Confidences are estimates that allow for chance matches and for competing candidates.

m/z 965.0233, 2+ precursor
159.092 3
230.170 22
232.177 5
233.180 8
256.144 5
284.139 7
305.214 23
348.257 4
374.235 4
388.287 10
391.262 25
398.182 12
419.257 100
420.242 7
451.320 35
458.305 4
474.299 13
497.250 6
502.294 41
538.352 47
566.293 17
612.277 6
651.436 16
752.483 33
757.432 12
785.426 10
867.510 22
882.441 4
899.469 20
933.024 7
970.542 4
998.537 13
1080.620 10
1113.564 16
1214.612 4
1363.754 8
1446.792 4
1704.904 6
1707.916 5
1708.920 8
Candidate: (tmtpro)-NM(ox)PWNVDTLSK(tmtpro) [99%]
Modifications: a TMTpro tag on the N-terminus, oxidation on M2 and a TMTpro tag on K11 | Monoisotopic mass: 1928.0323 Da | Precursor mass error: -0.1 ppm | Intensity explained: 81% | Cleavages seen: 8 of 10 | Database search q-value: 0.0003 | Protein match: Hsp90 co-chaperone Cdc37 (Cdc37, Q63692) | Location: 112-122 | Protein's organism: Rattus norvegicus | Observed mass: 1928.032 Da
Labelled peaks: b(1) (419.26); y(2) (538.35); b(2)-CH4SO (502.29); y(1) (451.32); y(4) (752.48); a(1) (391.26); whole tag (305.21); y(5) (867.51); b(5)-CH4SO (899.47); b(2) (566.29); b(7)-CH4SO (1113.56); y(3) (651.44); b(6)-CH4SO (998.54); internal PWN (398.18); y(7) (1080.62); b(4)-CH4SO (785.43); y(9) (1363.75); internal PW (284.14); precursor-CH4SO++ (933.02); internal PWNVD (612.28); internal PWNV (497.25); internal PW-CO (256.14); b(8)-CH4SO (1214.61); y(10)-CH4SO (1446.79); immonium W (159.09)

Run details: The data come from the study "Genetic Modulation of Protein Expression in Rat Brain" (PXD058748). Origin (species): Rattus norvegicus. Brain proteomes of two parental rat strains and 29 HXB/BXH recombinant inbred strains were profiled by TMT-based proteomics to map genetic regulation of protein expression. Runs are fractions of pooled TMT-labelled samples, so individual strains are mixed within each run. Recorded for this sample: material: whole brain. Proteolysis was carried out with trypsin. Mass spectrometer Orbitrap Fusion, fragmentation HCD.